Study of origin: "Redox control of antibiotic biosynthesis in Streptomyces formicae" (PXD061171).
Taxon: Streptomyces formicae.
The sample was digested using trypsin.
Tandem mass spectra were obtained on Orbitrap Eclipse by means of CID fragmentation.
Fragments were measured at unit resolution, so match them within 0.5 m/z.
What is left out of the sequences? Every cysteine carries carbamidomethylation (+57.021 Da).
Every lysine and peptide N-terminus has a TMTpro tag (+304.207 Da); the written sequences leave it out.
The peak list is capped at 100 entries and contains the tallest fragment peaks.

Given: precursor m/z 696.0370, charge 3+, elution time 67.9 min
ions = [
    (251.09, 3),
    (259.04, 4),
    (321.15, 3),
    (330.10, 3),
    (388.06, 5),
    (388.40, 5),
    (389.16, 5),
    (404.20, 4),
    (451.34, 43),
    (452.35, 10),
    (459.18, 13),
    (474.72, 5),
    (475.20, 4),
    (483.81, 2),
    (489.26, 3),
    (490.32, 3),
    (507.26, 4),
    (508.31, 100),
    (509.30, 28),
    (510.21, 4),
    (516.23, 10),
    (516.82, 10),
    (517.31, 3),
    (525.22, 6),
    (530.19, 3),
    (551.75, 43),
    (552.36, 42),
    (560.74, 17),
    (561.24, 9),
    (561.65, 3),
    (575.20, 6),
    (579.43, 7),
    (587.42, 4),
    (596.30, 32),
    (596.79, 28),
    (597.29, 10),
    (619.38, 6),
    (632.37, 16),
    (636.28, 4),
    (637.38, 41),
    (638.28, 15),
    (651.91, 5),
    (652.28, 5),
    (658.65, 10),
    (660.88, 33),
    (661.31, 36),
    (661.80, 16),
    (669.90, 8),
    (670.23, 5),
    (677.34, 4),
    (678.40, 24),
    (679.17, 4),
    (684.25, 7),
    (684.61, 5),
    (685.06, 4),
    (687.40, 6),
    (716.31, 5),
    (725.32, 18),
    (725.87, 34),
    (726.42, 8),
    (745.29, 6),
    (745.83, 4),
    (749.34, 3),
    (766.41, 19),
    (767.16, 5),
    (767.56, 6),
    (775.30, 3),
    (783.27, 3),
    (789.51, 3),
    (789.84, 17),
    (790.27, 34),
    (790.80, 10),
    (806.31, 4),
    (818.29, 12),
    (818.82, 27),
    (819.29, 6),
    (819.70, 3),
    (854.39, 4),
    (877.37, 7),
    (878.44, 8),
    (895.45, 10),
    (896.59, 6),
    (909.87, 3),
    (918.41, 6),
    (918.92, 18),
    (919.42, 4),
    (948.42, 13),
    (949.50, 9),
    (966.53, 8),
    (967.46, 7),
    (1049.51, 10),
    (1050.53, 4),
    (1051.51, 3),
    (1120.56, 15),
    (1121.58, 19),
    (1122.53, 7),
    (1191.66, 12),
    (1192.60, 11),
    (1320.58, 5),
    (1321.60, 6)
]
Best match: VCLEAATAAEEEGK
Chance of being right: 99%
Modified residues: only the fixed ones; Formula: C76[13C]14H150N18[15N]4O31S; Calculated mass: 2085.0909 Da; Intensity explained: 54%; Cleavages seen: 10 of 13; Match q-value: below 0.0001; Organism: Streptomyces formicae
Fragment annotation: 404.20 -> b1, 451.34 -> y1, 452.35 -> y1 13C, 508.31 -> y2, 509.30 -> y2 13C, 516.23 -> b7-18(2+), 551.75 -> b8-18(2+), 560.74 -> b8(2+) or y8-18(2+), 596.30 -> b9(2+), 619.38 -> y3-18, 637.38 -> y3, 638.28 -> y3 13C, 661.31 -> b10(2+), 677.34 -> b3, 725.32 -> b11(2+), 749.34 -> y4-17, 766.41 -> y4, 790.27 -> b12(2+), 818.82 -> b13(2+), 878.44 -> y5-17, 895.45 -> y5, 896.59 -> y5 13C, 948.42 -> b6, 966.53 -> y6, 967.46 -> y6 13C, 1049.51 -> b7, 1050.53 -> b7 13C, 1120.56 -> b8, 1121.58 -> y8-17, 1122.53 -> y8-17 13C, 1191.66 -> b9, 1192.60 -> b9 13C, 1320.58 -> b10